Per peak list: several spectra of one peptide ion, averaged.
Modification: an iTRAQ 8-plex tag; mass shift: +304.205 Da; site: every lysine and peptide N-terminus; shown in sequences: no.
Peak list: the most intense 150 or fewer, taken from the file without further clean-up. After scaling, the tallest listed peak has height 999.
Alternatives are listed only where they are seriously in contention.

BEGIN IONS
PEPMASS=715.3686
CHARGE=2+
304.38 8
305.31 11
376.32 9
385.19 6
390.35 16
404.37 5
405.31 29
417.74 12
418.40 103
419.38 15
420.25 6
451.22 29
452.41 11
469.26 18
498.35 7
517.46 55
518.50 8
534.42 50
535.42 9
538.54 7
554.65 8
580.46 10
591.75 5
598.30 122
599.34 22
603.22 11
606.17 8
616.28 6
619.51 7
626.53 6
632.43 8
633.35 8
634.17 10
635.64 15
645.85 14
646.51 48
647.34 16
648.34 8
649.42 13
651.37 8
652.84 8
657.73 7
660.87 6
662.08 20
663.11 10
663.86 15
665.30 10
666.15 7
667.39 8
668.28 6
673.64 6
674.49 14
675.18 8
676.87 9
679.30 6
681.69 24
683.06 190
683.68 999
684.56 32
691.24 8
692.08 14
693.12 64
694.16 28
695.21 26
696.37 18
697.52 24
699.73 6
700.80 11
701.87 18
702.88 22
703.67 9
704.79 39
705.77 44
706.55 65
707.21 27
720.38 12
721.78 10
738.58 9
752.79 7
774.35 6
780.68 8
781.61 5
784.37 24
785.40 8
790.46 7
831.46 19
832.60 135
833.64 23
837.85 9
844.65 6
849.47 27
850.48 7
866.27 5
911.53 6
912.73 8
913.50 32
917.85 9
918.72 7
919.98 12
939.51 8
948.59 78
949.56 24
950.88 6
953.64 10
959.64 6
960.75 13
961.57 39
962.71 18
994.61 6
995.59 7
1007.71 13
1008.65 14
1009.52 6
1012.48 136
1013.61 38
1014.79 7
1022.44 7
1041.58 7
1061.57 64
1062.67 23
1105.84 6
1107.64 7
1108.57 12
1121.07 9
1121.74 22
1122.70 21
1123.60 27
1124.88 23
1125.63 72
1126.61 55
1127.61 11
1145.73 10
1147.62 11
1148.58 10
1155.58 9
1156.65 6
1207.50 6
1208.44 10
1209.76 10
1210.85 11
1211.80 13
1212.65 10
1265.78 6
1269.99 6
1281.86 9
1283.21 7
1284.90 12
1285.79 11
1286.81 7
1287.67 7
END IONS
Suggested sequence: IVEADEFM(ox)R
Conf.: secure, 99%
Chemical formula: C55[13C]7H100N15[15N]O20S
Theoretical neutral mass: 1428.7226 Da
Protein match: Glycerate dehydrogenase HPR, peroxisomal (HPR, Q9C9W5)
Organism: Arabidopsis thaliana
Order taken from the database: A4-D5, F7-R9
Matched peaks:
418.40 → b_1
419.38 → b_1 iso1
451.22 → y_3-18
452.41 → y_3-18 iso1
517.46 → b_2
518.50 → b_2 iso1
598.30 → y_4
599.34 → y_4 iso1
646.51 → b_3
647.34 → b_3 iso1
706.55 → precursor-18^2
784.37 → y_6
785.40 → y_6 iso1
832.60 → b_5
833.64 → b_5 iso1
913.50 → y_7
961.57 → b_6
962.71 → b_6 iso1
1012.48 → y_8
1013.61 → y_8 iso1

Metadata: Organism: Arabidopsis thaliana. Precursors were fragmented using CID. Low-resolution MS/MS; allow 0.5 m/z on fragment masses.